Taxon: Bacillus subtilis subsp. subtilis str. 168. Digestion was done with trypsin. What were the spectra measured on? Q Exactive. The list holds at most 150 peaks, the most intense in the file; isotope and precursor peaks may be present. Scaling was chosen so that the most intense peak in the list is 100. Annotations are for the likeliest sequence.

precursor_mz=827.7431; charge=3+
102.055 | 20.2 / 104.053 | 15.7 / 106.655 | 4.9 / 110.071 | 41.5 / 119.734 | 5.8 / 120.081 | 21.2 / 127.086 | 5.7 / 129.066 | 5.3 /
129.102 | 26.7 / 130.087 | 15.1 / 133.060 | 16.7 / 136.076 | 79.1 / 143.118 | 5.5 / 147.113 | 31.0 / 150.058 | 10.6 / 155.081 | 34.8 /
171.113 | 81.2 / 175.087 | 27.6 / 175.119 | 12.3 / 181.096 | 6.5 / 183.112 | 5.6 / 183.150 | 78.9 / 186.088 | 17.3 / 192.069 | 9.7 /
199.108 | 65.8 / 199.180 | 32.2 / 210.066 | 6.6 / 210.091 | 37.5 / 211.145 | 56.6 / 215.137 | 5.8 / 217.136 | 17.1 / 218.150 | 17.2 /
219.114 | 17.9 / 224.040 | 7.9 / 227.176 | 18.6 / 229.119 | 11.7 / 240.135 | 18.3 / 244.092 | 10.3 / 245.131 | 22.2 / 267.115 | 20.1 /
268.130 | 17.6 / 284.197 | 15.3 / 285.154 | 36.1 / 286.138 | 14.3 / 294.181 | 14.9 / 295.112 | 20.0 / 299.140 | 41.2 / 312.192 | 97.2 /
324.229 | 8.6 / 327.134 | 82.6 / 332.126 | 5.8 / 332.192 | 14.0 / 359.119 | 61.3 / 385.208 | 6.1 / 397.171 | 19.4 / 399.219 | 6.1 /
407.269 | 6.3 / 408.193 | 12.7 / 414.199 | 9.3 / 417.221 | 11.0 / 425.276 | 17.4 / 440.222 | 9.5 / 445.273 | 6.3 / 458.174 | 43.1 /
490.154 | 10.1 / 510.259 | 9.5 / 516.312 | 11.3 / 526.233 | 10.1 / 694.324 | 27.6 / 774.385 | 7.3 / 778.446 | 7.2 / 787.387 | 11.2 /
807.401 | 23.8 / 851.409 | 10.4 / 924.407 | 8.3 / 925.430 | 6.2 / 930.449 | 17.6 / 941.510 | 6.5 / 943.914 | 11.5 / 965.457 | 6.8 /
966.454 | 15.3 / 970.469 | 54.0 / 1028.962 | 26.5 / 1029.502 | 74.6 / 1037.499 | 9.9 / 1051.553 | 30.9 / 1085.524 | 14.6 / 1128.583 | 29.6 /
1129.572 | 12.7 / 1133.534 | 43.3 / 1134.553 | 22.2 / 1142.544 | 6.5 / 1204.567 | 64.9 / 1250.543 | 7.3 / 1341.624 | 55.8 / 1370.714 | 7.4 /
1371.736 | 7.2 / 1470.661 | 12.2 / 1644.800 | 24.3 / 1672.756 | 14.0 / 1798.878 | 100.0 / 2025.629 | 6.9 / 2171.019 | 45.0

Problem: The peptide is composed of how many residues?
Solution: Its length is 20 residues.

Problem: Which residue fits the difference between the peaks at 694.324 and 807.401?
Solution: Delta = 113.077; match: leucine or isoleucine (L/I) (residue mass 113.084).

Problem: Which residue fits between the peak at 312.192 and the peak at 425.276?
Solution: The match is leucine or isoleucine (L/I): gap 113.084, residue mass 113.084.

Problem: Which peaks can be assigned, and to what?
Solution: 175.119 = y_1; 417.221 = y_3; 694.324 = y_5; 807.401 = y_6; 970.469 = y_7; 1133.534 = y_8; 1204.567 = y_9; 1341.624 = y_10; 1470.661 = y_11; 1672.756 = y_12; 943.914 = y_14(2+); 1028.962 = y_16(2+); 1085.524 = y_17(2+); 199.108 = b_2; 312.192 = b_3; 425.276 = b_4; 181.096 = b_2-18; 294.181 = b_3-18; 407.269 = b_4-18; 171.113 = a_2; 284.197 = a_3; 286.138 = int(GLD); 324.229 = int(PIL); 385.208 = int(GLDV); 399.219 = int(LGLD); 102.055 = imm E; 110.071 = imm H; 136.076 = imm Y

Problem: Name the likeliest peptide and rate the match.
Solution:
* TPILGLDVW(ox)EHAYYLNYQNR - 0.90

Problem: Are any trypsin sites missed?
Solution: It has none.

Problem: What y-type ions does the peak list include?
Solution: y1, y3, y5, y6, y7, y8, y9, y10, y11, y12, y14, y16 and y17.

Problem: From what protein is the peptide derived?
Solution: Superoxide dismutase [Mn] (sodA, P54375), residues 158 to 177.